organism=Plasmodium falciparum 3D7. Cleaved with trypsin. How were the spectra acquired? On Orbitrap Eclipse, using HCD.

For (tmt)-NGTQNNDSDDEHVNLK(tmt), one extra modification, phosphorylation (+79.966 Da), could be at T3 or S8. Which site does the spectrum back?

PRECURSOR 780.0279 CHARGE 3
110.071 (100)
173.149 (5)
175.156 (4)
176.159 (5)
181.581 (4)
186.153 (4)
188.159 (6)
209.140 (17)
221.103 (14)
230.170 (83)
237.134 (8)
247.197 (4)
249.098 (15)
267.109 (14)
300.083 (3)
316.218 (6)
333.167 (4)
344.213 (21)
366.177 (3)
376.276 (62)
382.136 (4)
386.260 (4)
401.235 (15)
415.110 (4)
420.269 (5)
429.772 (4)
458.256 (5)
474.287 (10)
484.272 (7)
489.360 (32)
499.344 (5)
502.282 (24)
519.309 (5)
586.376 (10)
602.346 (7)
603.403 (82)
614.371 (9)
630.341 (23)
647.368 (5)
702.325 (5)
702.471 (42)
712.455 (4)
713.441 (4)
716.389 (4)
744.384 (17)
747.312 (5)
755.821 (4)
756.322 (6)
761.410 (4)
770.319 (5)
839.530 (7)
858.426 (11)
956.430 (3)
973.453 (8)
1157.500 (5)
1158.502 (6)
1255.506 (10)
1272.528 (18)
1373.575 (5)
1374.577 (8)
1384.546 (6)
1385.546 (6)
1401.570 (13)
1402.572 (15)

Ion(s) b3 at 502.282, b4 at 630.341 and b5 at 744.384: match for S8, no match for T3. Site: S8. Peptide: (tmt)-NGTQNNDS(ph)DDEHVNLK(tmt).

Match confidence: almost certain, 99%
Assignments: immonium H at 110.071, internal HV-CO at 209.140, tag ion at 230.170, internal HV at 237.134, internal EH-H2O at 249.098, internal EH at 267.109, a1 at 316.218, b1 at 344.213, internal EHV at 366.177, y1 at 376.276, internal DEH at 382.136, b2 at 401.235, y5²⁺ at 420.269, a3 at 474.287, b3-H2O at 484.272, y2 at 489.360, b3 at 502.282, y3-NH3 at 586.376, a4 at 602.346, y3 at 603.403, b4 at 630.341, y4 at 702.471, a5 at 716.389, b5 at 744.384, y5 at 839.530, b6 at 858.426, b7-NH3 at 956.430, b7 at 973.453, b9-H3PO4 at 1157.500, b9-H3PO4 13C at 1158.502, b10-H3PO4 at 1272.528, b11-H3PO4 at 1401.570, b11-H3PO4 13C at 1402.572